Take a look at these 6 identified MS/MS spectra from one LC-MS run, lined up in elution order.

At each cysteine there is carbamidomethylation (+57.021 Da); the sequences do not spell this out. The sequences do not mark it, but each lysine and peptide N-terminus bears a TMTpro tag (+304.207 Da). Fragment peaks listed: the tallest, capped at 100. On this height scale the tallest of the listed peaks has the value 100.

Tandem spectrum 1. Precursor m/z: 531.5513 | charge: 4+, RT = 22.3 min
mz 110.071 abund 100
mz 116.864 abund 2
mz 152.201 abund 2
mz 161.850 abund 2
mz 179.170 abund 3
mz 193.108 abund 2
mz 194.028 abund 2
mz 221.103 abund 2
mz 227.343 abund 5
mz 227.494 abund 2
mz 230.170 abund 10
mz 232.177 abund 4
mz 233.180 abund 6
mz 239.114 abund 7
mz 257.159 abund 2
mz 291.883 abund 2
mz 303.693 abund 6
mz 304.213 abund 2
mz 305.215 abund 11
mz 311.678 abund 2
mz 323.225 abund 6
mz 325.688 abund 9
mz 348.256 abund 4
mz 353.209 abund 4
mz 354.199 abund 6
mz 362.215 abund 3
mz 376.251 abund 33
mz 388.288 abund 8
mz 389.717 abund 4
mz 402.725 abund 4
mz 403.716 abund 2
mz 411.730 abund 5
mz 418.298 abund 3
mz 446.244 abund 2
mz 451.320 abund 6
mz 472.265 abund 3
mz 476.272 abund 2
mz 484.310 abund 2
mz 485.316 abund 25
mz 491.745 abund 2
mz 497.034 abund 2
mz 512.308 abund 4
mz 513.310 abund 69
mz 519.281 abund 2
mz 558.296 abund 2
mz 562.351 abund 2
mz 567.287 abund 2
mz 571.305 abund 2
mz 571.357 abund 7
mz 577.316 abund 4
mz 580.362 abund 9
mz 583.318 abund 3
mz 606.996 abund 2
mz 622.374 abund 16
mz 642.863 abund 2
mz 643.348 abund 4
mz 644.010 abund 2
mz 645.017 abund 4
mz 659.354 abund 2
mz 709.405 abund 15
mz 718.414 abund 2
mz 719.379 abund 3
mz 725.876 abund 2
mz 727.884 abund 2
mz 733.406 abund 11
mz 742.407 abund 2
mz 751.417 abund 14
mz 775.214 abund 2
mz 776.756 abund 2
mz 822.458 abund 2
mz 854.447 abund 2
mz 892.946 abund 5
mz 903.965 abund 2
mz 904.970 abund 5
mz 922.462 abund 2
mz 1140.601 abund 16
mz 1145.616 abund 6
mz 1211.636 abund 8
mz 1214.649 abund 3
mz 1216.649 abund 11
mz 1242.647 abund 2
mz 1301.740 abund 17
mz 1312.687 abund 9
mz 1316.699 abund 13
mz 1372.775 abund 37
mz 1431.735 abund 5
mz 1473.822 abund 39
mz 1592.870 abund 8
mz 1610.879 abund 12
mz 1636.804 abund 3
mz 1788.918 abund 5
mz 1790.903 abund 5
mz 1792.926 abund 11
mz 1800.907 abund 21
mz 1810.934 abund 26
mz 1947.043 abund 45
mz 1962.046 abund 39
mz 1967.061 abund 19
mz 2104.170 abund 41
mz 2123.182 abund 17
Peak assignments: 451.320 y_1; 580.362 y_2; 709.405 y_3; 571.357 y_4++; 1301.740 y_5; 1372.775 y_6; 1473.822 y_7; 1610.879 y_8; 583.318 y_9+++; 376.251 b_1; 513.310 b_2; 257.159 b_2++; 325.688 b_3++; 751.417 b_4; 822.458 b_5; 411.730 b_5++; 491.745 b_6++; 472.265 b_7+++; 558.296 b_9+++; 562.351 y_2-H2O; 642.863 y_5-NH3++; 1592.870 y_8-H2O; 733.406 b_4-H2O; 402.725 b_5-H2O++; 348.256 a_1; 485.316 a_2; 622.374 a_3; 2123.182 prec; 221.103 internal-HT-H2O; 239.114 internal-HT; 110.071 immonium H; 305.215 whole tag
Possible sequences:
1. AHHTACKEEK	0.99
Chemical formula: C73[13C]21H154N20[15N]6O26S
Calculated monoisotopic mass: 2122.1775 Da
Backbone bonds with an ion: 9 of 9
From protein: Protein kinase C and casein kinase substrate in neurons 2 protein (Pacsin2, Q9QY17)

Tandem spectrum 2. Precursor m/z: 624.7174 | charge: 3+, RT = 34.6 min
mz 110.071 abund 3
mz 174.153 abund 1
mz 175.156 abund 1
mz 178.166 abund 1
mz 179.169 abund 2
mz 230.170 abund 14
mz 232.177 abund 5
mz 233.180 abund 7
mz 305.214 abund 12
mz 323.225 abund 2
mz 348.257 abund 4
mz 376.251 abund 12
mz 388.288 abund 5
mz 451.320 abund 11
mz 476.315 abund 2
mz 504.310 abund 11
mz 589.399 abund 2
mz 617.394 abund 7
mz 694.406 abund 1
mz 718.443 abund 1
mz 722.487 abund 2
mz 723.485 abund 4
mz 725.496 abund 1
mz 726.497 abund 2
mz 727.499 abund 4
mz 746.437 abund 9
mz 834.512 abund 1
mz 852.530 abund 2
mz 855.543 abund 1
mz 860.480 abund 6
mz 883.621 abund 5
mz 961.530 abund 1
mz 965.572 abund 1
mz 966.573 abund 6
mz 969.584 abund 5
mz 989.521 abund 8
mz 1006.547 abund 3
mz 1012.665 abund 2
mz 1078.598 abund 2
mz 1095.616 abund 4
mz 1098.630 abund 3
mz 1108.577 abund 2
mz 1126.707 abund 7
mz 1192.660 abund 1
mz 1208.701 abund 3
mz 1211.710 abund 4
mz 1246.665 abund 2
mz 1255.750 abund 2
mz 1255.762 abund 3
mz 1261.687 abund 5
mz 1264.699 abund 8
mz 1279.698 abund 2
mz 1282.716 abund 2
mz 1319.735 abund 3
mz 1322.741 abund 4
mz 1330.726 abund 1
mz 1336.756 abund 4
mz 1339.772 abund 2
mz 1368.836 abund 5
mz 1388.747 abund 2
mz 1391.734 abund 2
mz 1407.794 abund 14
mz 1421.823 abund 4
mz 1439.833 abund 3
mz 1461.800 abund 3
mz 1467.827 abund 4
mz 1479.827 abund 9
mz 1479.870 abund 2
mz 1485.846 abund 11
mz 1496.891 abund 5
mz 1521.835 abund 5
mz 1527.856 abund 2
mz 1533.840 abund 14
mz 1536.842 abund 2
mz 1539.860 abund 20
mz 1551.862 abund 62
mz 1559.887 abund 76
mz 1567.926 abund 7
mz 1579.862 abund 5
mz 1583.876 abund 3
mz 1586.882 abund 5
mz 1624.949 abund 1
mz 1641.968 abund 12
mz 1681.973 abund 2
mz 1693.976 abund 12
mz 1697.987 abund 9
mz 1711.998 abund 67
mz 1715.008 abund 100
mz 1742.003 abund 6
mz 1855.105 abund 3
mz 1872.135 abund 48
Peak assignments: 451.320 y_1; 883.621 y_2; 1012.665 y_3; 1126.707 y_4; 1255.750 y_5; 1368.836 y_6; 1496.891 y_7; 376.251 b_1; 504.310 b_2; 617.394 b_3; 746.437 b_4; 860.480 b_5; 989.521 b_6; 1421.823 b_7; 1479.870 y_7-NH3; 348.257 a_1; 476.315 a_2; 589.399 a_3; 718.443 a_4; 961.530 a_6; 1872.135 prec; 305.214 whole tag
Possible sequences:
1. AQLENEKK	0.90
Chemical formula: C64[13C]21H145N15[15N]6O24
Calculated monoisotopic mass: 1871.1298 Da
Backbone bonds with an ion: 7 of 7
From protein: Radixin (Rdx, Q5PQK5)

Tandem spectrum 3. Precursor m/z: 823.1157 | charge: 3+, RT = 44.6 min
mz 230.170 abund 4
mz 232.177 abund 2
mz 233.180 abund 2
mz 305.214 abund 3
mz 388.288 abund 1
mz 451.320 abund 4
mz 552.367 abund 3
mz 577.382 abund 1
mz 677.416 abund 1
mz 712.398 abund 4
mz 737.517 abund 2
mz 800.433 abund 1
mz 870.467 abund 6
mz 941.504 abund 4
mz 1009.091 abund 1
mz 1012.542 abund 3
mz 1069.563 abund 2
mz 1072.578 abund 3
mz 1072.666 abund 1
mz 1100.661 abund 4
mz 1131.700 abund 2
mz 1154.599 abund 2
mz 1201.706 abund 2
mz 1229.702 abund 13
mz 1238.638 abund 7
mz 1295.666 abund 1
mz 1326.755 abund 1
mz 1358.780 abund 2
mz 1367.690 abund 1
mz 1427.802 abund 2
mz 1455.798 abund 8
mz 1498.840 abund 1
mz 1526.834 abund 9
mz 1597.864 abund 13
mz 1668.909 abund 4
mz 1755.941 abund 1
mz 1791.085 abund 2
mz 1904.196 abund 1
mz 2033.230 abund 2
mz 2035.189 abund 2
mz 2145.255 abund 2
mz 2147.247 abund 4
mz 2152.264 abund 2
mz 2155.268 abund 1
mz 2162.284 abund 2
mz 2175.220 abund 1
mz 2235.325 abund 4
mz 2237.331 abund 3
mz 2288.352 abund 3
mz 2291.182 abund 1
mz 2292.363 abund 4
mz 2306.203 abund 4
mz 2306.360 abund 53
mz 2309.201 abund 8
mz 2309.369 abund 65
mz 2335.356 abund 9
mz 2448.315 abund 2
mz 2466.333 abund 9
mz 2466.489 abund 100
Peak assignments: 451.320 y_1; 552.367 y_2; 712.398 y_3; 870.467 y_5; 941.504 y_6; 1012.542 y_7; 1238.638 y_9; 1367.690 y_10; 737.517 b_1; 1100.661 b_4; 1229.702 b_5; 1326.755 b_6; 1455.798 b_7; 1526.834 b_8; 1597.864 b_9; 1668.909 b_10; 1755.941 b_11; 1072.666 a_4; 1201.706 a_5; 1427.802 a_7; 1498.840 a_8; 305.214 whole tag
Possible sequences:
1. KFSEEPEAAASCTK	0.99
Chemical formula: C89[13C]21H178N20[15N]6O34S
Calculated monoisotopic mass: 2466.3246 Da
Backbone bonds with an ion: 11 of 13

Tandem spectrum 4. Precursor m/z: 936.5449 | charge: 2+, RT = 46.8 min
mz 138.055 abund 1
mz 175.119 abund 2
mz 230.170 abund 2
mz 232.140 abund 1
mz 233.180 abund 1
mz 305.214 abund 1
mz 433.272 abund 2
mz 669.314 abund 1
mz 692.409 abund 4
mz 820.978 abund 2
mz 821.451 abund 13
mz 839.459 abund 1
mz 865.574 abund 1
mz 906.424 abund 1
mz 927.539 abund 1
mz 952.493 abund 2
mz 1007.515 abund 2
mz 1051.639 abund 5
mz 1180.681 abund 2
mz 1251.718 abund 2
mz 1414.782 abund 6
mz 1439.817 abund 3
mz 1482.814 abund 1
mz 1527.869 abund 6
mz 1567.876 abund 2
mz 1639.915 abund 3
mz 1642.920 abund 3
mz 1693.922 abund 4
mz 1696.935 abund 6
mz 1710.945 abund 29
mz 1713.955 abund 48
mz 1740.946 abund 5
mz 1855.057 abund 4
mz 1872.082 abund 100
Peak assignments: 175.119 y_1; 232.140 y_2; 692.409 y_6; 821.451 y_7; 1007.515 y_9; 1439.817 y_10; 433.272 b_1; 865.574 b_2; 1051.639 b_4; 1180.681 b_5; 1251.718 b_6; 1414.782 b_7; 1527.869 b_8; 820.978 b_9++; 927.539 prec-H2O++; 1872.082 prec; 305.214 whole tag
Possible sequences:
1. QKADEAYLIGR	0.99
Chemical formula: C71[13C]14H140N18[15N]4O24
Calculated monoisotopic mass: 1871.0762 Da
Backbone bonds with an ion: 9 of 10
From protein: Pyruvate carboxylase, mitochondrial (Pc, P52873)

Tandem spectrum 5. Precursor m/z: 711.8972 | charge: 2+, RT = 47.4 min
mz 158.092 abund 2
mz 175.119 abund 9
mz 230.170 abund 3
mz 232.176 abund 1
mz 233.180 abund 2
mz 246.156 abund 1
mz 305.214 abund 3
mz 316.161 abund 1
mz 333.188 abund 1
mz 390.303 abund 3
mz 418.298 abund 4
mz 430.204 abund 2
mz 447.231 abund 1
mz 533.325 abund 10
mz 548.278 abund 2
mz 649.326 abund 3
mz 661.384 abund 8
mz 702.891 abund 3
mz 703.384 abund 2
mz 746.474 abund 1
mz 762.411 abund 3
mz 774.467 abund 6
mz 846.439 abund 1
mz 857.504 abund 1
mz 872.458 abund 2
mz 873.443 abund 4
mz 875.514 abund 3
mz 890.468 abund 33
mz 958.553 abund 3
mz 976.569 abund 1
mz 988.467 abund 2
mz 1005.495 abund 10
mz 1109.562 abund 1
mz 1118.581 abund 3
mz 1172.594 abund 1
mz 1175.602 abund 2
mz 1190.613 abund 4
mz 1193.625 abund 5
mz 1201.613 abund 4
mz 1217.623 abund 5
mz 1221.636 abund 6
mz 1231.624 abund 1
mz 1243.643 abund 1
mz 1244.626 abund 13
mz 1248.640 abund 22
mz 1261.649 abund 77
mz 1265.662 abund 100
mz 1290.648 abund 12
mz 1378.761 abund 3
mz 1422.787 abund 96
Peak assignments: 175.119 y_1; 246.156 y_2; 333.188 y_3; 447.231 y_4; 548.278 y_5; 649.326 y_6; 762.411 y_7; 890.468 y_8; 1005.495 y_9; 418.298 b_1; 533.325 b_2; 661.384 b_3; 774.467 b_4; 875.514 b_5; 976.569 b_6; 158.092 y_1-NH3; 316.161 y_3-NH3; 430.204 y_4-NH3; 872.458 y_8-H2O; 873.443 y_8-NH3; 988.467 y_9-NH3; 857.504 b_5-H2O; 958.553 b_6-H2O; 390.303 a_1; 746.474 a_4; 702.891 prec-H2O++; 703.384 prec-NH3++; 1422.787 prec; 305.214 whole tag
Possible sequences:
1. LDQLTTNSAR	0.99
Chemical formula: C53[13C]7H104N16[15N]2O21
Calculated monoisotopic mass: 1421.7799 Da
Backbone bonds with an ion: 9 of 9
From protein: Glial fibrillary acidic protein (Gfap, P47819)

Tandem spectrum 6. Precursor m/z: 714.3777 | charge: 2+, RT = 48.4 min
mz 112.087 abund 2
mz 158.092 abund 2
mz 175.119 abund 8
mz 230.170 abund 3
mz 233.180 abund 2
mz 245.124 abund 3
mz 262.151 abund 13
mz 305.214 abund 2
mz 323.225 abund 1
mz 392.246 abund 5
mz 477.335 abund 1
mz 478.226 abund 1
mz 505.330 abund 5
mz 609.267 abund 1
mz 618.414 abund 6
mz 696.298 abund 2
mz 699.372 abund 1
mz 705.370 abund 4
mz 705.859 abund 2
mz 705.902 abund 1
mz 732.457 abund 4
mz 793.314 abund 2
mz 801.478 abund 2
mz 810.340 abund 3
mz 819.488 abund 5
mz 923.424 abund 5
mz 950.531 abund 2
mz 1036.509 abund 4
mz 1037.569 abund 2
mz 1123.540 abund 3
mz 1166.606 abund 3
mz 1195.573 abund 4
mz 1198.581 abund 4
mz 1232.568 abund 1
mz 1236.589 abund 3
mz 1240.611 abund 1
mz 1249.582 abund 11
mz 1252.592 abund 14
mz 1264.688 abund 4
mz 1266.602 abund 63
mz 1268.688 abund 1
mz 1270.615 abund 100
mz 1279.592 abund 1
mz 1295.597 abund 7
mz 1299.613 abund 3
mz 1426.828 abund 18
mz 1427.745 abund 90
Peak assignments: 175.119 y_1; 262.151 y_2; 478.226 y_4; 609.267 y_5; 696.298 y_6; 810.340 y_7; 923.424 y_8; 1036.509 y_9; 392.246 b_1; 505.330 b_2; 618.414 b_3; 732.457 b_4; 819.488 b_5; 950.531 b_6; 1037.569 b_7; 1166.606 b_8; 158.092 y_1-NH3; 245.124 y_2-NH3; 793.314 y_7-NH3; 801.478 b_5-H2O; 477.335 a_2; 705.370 prec-H2O++; 705.859 prec-NH3++; 1427.745 prec; 112.087 immonium R-NH3; 305.214 whole tag
Possible sequences:
1. SIINSMSESR	0.99
Chemical formula: C52[13C]7H103N15[15N]2O21S
Calculated monoisotopic mass: 1426.7411 Da
Backbone bonds with an ion: 9 of 9
From protein: Intraflagellar transport protein 22 homolog (Ift22, Q5FVJ7)

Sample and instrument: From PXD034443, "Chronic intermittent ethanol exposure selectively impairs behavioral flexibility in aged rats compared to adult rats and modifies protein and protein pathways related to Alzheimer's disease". The sample comes from Rattus norvegicus. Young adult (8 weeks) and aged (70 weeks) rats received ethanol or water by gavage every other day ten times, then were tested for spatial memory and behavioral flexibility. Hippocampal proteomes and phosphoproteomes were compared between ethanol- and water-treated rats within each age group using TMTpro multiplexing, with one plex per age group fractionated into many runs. Sample conditions: material: hippocampus; time: aged (70 weeks old at start); tmt mix: ethanol gavage and water gavage rats; fraction: 4. Enzyme: trypsin. The peptides were measured on Q Exactive HF.